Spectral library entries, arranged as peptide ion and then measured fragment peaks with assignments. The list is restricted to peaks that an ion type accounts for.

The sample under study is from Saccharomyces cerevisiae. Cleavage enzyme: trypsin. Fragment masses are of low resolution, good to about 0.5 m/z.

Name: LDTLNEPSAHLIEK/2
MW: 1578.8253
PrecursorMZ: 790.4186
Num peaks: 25
229.16 117 b2
258.19 312 y2-H2O
276.20 130 y2
330.21 284 b3
372.27 152 y3-NH3
389.28 395 y3
390.28 142 y3 iso1
399.23 152 y7++
415.29 158 a4
425.28 172 b4-H2O
502.36 117 y4
529.29 134 a5
539.35 189 b5-H2O
540.30 229 b5-NH3
557.33 296 b5
658.38 120 a6
676.41 610 y12++
686.37 484 b6
733.92 361 y13++
781.89 519 precursor-H2O++
877.47 168 y8-NH3
894.53 999 y8
895.53 381 y8 iso1
1120.58 178 y10-NH3
1137.63 126 y10
P(correct): 99%